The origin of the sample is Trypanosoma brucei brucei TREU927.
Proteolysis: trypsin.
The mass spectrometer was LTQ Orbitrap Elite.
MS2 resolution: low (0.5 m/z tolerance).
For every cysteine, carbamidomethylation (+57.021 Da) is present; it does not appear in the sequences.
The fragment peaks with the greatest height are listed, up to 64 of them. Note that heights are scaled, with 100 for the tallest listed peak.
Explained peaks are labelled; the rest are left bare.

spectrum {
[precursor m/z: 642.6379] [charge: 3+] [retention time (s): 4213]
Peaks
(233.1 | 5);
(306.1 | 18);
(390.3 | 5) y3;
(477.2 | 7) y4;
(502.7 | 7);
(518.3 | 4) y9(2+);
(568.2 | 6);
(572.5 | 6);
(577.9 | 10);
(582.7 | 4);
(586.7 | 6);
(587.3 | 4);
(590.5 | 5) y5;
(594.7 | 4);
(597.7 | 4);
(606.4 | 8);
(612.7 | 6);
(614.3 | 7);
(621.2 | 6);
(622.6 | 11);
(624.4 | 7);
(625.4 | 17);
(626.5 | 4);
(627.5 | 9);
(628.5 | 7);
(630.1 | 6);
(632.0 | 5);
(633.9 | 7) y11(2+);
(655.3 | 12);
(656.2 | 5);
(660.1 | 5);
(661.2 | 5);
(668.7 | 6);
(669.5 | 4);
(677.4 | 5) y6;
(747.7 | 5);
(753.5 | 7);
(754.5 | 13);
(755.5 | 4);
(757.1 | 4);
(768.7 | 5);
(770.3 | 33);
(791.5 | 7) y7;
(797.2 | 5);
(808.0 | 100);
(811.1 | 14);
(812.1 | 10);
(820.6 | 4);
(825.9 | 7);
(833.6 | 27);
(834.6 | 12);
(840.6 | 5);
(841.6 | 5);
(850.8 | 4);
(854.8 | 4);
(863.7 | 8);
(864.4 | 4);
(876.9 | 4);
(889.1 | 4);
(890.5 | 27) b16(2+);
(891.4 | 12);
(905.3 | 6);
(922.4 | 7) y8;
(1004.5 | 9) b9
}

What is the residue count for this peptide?
Residue count: 17.

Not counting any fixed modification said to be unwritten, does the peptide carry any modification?
No, nothing to report.

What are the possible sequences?
1) LLDCSACALMNSLSGWK, confident

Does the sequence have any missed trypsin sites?
No, none.